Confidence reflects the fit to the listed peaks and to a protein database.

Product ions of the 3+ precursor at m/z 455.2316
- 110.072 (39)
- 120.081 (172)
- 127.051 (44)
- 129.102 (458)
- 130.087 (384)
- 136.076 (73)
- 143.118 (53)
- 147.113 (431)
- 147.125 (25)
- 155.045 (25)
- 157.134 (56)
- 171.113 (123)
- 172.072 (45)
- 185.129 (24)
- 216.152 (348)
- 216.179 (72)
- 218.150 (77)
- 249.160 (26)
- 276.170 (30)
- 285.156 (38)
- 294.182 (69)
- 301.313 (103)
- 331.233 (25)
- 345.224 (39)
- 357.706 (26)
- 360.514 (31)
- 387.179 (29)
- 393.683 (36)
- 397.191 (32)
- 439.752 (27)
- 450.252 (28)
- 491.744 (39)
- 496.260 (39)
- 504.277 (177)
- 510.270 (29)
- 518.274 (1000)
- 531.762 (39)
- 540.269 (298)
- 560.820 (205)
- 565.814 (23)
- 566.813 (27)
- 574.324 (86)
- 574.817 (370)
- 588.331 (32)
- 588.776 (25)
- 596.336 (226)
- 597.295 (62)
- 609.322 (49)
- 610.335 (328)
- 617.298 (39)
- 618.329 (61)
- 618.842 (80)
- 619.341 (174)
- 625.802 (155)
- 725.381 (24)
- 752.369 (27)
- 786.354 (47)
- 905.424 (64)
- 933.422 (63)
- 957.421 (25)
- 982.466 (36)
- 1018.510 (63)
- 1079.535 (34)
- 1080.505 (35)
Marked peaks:
- 120.081: imm(F)
- 129.102: y1-H2O
- 130.087: y1-NH3
- 143.118: a2
- 147.113: y1
- 171.113: b2
- 276.170: y2-H2O
- 285.156: b3
- 294.182: y2
- 360.514: y9^3
- 397.191: y3
- 491.744: y8^2
- 496.260: y4
- 531.762: y9-NH3^2
- 540.269: y9^2
- 588.776: y10-NH3^2
- 597.295: y10^2
- 625.802: y11^2
- 1079.535: y9
ID: LGNPTDRNVCFK
Est. probability: 0.99
Lower-ranked matches: n/a
Molecular formula: C58H94N18O18S
Error: +1.1 ppm
Share of listed intensity explained: 36%
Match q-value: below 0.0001
Organism: Mus musculus
Precursor neutral mass: 1362.673 Da
Order not fixed by the main ion series: T5-N8

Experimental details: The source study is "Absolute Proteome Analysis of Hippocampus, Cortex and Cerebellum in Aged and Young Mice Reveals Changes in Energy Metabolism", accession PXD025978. This one is from Mus musculus. The sample: strain: C57BL/10J; extract: SDS lysate, MED FASP LysC and trypsin digest. The digesting enzyme was trypsin. Spectra were recorded on Q Exactive HF using HCD fragmentation.